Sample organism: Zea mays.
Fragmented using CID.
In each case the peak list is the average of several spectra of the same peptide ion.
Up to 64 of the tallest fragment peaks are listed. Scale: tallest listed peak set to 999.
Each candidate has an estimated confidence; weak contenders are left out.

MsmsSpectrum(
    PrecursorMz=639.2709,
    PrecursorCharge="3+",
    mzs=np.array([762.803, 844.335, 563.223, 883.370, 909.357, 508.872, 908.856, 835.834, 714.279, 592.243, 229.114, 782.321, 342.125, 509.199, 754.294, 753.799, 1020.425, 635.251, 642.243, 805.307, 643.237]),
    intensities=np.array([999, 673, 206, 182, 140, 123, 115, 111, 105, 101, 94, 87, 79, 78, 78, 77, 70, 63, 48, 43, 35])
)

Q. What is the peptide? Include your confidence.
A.
- VEYPEDYHTFSEEDR (confidence 0.99)

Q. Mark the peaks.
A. {"y5": 635.251, "y6": 782.321, "y7": 883.370, "y8": 1020.425, "y9^2+": 592.243, "y11^2+": 714.279, "y12^2+": 762.803, "y12^3+": 508.872, "y13^2+": 844.335, "y13^3+": 563.223, "y14^2+": 908.856, "b2": 229.114, "y12-18^2+": 753.799, "y12-17^2+": 754.294, "PED internal": 342.125, "PEDYH internal": 642.243, "y12^3+ iso1": 509.199, "PEDYH internal iso1": 643.237, "y14^2+ iso1": 909.357}